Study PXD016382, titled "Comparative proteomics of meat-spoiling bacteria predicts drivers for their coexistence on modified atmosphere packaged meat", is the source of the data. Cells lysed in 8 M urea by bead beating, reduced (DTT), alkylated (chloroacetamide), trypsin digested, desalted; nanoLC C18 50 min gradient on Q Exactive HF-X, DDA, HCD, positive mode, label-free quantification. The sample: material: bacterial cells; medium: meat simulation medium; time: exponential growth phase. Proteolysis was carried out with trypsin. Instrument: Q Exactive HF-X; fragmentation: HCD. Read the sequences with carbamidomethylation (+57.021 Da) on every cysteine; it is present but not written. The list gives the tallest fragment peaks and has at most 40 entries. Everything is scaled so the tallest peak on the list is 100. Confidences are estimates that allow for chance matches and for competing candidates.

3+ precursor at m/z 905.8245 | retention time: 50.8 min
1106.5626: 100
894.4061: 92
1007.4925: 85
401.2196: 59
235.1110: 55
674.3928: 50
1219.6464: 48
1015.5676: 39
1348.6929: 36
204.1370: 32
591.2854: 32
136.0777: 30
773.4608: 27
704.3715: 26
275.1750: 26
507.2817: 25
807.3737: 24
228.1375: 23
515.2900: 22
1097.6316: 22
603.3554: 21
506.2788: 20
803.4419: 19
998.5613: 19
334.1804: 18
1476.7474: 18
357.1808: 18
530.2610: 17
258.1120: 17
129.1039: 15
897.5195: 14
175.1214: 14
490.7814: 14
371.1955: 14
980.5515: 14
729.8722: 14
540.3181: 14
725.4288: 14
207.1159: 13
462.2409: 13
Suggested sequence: KSGLEPITATVSSTNDVNQVATNLAGK
Estimated confidence: very likely, 90%
Modifications: none
Chemical formula: C114H195N33O43
Intensity explained: 29%
Bond coverage: 11 of 26
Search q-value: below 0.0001
Protein: ABC transporter substrate-binding protein (CKN69_10075, A0A5F0MBX2)
Location: 192-218
Species: Carnobacterium divergens
Identified fragments:
674.3928	y7
1015.5676	y10
204.1370	y2
773.4608	y8
275.1750	y3
515.2900	b5
1097.6316	b11
603.3554	y6
998.5613	b10
129.1039	y1-H2O
897.5195	b9
490.7814	b10-H2O++
980.5515	b10-H2O
540.3181	b11-H2O++
725.4288	b7
Probably mixed in: YAVQEIVISNYEPER/2 at m/z 905.47, with y1 175.1214, b2 235.1110, b3 334.1804, y3 401.2196, b4 462.2409, y4 530.2610, b5 591.2854, b6 704.3715, b7 803.4419, y6 807.3737, y7 894.4061, y8 1007.4925, y9 1106.5626, y10 1219.6464, y11 1348.6929, y12 1476.7474